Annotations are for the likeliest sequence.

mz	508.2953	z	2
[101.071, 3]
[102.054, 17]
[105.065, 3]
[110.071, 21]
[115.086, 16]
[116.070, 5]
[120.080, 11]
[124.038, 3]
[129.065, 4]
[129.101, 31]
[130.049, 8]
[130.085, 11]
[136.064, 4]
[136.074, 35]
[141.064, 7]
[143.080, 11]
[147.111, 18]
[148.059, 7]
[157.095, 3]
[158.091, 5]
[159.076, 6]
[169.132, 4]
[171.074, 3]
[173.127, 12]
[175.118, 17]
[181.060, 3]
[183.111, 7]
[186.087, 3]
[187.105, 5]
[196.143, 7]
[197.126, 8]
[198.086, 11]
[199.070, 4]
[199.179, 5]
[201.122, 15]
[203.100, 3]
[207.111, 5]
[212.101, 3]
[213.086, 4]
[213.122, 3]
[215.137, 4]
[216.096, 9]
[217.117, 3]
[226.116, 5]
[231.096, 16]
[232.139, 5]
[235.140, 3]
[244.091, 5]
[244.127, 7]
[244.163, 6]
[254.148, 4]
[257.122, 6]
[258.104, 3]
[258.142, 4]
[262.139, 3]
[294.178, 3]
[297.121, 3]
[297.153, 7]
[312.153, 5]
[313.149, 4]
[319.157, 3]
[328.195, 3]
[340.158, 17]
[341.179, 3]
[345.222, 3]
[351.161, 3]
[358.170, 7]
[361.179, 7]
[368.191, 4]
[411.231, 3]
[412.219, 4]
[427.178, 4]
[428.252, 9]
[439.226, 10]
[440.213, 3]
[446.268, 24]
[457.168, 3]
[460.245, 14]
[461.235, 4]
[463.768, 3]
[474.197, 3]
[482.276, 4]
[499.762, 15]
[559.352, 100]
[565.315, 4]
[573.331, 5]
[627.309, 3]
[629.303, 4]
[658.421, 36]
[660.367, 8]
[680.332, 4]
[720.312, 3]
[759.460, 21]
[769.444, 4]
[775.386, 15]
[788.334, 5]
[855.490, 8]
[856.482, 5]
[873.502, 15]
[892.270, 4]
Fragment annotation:
y1	175.118
y2	232.139
y3	345.222
y4	446.268
y5	559.352
y6	658.421
y7	759.460
y8	873.502
b2	143.080
b3	257.122
b4	358.170
y1-NH3	158.091
y3-NH3	328.195
y8-H2O	855.490
y8-NH3	856.482
y8-H2O++	428.252
y9-H2O++	463.768
b4-H2O	340.158
b5-H2O	439.226
b5-NH3	440.213
a2	115.086
Top candidate: AANTVITIGR [high]
Chemical formula: C43H78N14O14; Theoretical neutral mass: 1014.5822 Da; Precursor mass error: -6.0 ppm; Bonds covered: 8 of 9; From protein: Cytidylate kinase-like family protein (GXM18_03610, A0ABX6J6X9); Residues: 2-11

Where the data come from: Material from Blautia producta ATCC 27340 = DSM 2950 was analysed. Cells were lysed by freeze-thaw in guanidine buffer. Large proteins were depleted by ACN precipitation with NaCl/TFA (acidic) or TEAB (basic). Samples were trypsin-digested for bottom-up C18 nanoLC-MS/MS (Q Exactive Plus, DDA HCD) or run intact by top-down C4 LC-FAIMS-MS/MS (Orbitrap Fusion Lumos). Experimental condition: strain: DSM 2950; genome: CP039126; material: cells; time: exponential phase; medium: YCFA; extract: low-molecular-weight fraction, basic depletion (ACN/TEAB). Protease for the digest: trypsin. Method used for fragmentation: HCD.